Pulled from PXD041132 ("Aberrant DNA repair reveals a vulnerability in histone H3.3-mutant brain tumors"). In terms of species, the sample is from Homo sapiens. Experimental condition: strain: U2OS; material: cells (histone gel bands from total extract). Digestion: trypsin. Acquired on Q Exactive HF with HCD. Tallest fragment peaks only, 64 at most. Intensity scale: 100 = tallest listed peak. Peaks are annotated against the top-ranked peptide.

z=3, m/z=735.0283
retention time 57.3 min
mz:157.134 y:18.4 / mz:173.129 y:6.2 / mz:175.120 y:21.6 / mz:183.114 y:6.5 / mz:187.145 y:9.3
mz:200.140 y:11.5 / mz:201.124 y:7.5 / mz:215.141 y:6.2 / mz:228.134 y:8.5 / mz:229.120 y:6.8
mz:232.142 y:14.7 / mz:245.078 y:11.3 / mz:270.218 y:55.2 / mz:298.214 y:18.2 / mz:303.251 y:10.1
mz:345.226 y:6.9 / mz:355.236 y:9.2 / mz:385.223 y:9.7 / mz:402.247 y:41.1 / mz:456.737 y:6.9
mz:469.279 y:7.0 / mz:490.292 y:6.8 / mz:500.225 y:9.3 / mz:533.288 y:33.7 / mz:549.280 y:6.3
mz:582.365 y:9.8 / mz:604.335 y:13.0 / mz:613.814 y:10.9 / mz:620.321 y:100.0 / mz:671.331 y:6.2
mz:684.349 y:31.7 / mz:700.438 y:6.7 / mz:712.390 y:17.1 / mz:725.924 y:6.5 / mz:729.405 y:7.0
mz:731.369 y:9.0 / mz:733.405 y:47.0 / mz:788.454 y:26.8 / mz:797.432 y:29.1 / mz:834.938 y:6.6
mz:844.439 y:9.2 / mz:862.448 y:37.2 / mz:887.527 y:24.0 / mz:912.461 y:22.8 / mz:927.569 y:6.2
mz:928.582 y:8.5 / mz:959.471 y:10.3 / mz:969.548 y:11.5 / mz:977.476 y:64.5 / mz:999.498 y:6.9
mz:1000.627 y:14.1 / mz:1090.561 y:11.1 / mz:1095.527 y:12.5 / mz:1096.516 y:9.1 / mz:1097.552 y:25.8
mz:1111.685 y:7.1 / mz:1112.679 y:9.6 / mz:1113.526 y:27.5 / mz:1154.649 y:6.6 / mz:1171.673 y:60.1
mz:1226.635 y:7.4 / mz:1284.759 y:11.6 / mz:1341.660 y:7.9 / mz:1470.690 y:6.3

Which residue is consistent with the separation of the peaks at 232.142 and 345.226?
The difference is 113.084, which corresponds to leucine or isoleucine (L/I), residue mass 113.084.

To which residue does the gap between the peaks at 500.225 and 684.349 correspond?
Between the peaks lies a gap of 184.124, matching lysine (K) with propionylation, for which the residue mass is 184.121.

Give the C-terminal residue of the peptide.
R, that is, arginine.

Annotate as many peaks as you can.
y1 +R 175.120, y2 +G 232.142, y3 +L 345.226, y4 +G 402.247, y5 +M 533.288, y6 +S 620.321, y7 +L 733.405, y8 +E 862.448, y9 +D 977.476, y10 +L 1090.561, b4 500.225, b5 +K[Propionyl] 684.349, b6 +I 797.432, b7 +D 912.461, b7^2 456.737, b8 +S 999.498, b9 +N 1113.526, b10^2 +L 613.814, b11 +D 1341.660, b11^2 671.331, b12 +E 1470.690, y4-NH3 385.223, y8-H2O 844.439, y9-H2O 959.471, b9-H2O 1095.527, b9-NH3 1096.516, internal-LS-CO 173.129, internal-LS-H2O 183.114, internal-NL-CO 200.140, internal-LS 201.124, internal-NL 228.134, internal-ID 229.120, internal-DE 245.078, internal-K[Propionyl]I-CO 270.218, internal-K[Propionyl]I 298.214

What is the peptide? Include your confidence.
AYHQK[Propionyl]IDSNLDELSMGLGR, probability 90%